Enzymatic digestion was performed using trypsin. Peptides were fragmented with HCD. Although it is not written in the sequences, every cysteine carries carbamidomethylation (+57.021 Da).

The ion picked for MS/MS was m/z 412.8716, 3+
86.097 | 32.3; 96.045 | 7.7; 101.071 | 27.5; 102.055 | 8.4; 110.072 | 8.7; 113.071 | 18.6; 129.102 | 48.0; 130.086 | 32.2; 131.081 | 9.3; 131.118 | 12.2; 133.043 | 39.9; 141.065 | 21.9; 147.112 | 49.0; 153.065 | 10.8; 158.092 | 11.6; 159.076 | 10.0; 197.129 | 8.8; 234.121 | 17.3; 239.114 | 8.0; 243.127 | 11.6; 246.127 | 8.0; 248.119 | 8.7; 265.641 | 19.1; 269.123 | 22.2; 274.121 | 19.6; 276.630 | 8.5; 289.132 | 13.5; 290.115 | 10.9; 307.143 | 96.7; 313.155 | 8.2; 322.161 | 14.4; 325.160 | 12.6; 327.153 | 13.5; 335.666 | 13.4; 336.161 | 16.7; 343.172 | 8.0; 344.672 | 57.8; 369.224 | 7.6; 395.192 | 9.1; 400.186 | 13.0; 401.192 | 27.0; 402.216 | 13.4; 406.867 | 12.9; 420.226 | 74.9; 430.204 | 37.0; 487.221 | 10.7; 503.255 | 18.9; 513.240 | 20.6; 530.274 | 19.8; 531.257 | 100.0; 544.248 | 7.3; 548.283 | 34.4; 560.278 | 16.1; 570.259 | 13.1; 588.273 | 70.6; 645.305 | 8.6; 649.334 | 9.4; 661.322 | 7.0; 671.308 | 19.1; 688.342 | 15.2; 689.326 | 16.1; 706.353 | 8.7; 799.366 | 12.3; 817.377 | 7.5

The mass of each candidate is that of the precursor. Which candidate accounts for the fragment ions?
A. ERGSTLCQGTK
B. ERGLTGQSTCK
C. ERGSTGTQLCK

Answer: C
Matches (b and y ions) = 5 for A, 4 for B and 12 for C.

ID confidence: 99%
Fragment matches:
86.10 → Imm-L/I
101.07 → Imm-Q
102.06 → a1
129.10 → y1-H2O
130.09 → y1-NH3
131.08 → internal TG-CO
133.04 → Imm-C(cam)
141.07 → internal TG-H2O
147.11 → y1
159.08 → internal TG
246.13 → internal LC-CO
269.12 → b2-NH3
274.12 → internal LC
289.13 → y2-H2O
290.12 → y2-NH3
307.14 → y2
325.16 → b3-H2O
336.16 → b7-H2O++
343.17 → b3
344.67 → y6-H2O++
400.19 → b8-H2O++
402.22 → y3-H2O
406.87 → parent-H2O+++
420.23 → y3
430.20 → b4
503.26 → a5
513.24 → b5-H2O
530.27 → y4-H2O
531.26 → b5
548.28 → y4
560.28 → a6
570.26 → b6-H2O
588.27 → b6
649.33 → y5
661.32 → a7
671.31 → b7-H2O
688.34 → y6-H2O
689.33 → b7
706.35 → y6
799.37 → b8-H2O
817.38 → b8